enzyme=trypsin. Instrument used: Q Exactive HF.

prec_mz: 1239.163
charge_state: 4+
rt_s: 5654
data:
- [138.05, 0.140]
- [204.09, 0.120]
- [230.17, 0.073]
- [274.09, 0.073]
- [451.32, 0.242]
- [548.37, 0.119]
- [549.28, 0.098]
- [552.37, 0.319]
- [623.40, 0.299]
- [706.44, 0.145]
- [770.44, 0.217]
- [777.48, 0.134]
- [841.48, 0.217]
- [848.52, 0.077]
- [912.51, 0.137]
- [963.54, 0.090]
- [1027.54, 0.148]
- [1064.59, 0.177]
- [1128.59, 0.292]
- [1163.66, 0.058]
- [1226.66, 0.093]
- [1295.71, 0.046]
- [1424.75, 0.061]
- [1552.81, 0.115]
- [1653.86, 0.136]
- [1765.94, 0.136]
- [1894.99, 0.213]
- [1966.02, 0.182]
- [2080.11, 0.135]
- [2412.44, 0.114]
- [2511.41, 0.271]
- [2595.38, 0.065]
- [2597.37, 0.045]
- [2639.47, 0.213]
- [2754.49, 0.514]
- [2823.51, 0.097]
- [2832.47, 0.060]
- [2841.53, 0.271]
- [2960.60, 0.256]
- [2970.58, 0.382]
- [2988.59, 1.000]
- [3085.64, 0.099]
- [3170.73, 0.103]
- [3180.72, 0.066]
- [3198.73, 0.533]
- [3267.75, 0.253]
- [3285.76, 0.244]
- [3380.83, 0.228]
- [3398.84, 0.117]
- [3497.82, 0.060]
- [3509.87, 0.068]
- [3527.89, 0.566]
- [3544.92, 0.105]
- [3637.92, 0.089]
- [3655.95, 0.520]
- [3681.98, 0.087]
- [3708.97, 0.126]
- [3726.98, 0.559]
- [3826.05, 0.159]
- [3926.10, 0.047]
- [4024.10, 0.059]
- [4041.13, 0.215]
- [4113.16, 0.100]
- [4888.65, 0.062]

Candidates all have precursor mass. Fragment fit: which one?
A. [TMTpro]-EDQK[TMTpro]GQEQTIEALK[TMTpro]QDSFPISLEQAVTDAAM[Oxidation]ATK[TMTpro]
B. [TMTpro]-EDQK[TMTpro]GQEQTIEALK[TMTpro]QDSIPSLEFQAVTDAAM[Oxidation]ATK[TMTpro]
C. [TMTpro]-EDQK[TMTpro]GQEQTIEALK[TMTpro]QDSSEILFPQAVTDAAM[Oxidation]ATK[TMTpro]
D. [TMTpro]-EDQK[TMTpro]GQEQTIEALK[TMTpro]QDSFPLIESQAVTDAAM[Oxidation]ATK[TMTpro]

A, [TMTpro]-EDQK[TMTpro]GQEQTIEALK[TMTpro]QDSFPISLEQAVTDAAM[Oxidation]ATK[TMTpro]. Match counts for b and y ions: 26 for A, 23 for B, 23 for C and 24 for D.

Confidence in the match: confident, 99%
Fragment matches: 451.32 -> y(1); 552.37 -> y(2); 623.40 -> y(3); 770.44 -> y(4); 841.48 -> y(5); 912.51 -> y(6); 1027.54 -> y(7); 1128.59 -> y(8); 549.28 -> b(2); 1765.94 -> b(10); 1894.99 -> b(11); 1966.02 -> b(12); 2511.41 -> b(14); 2639.47 -> b(15); 2754.49 -> b(16); 2841.53 -> b(17); 2988.59 -> b(18); 3085.64 -> b(19); 3198.73 -> b(20); 3285.76 -> b(21); 3398.84 -> b(22); 3527.89 -> b(23); 3655.95 -> b(24); 3726.98 -> b(25); 3826.05 -> b(26); 4113.16 -> b(29); 706.44 -> y(4)-CH4SO; 777.48 -> y(5)-CH4SO; 848.52 -> y(6)-CH4SO; 963.54 -> y(7)-CH4SO; 1064.59 -> y(8)-CH4SO; 1163.66 -> y(9)-CH4SO; 2823.51 -> b(17)-H2O; 2970.58 -> b(18)-H2O; 3180.72 -> b(20)-H2O; 3267.75 -> b(21)-H2O; 3380.83 -> b(22)-H2O; 3509.87 -> b(23)-H2O; 3637.92 -> b(24)-H2O; 3708.97 -> b(25)-H2O; 4024.10 -> b(28)-H2O; 2960.60 -> a(18); 3170.73 -> a(20)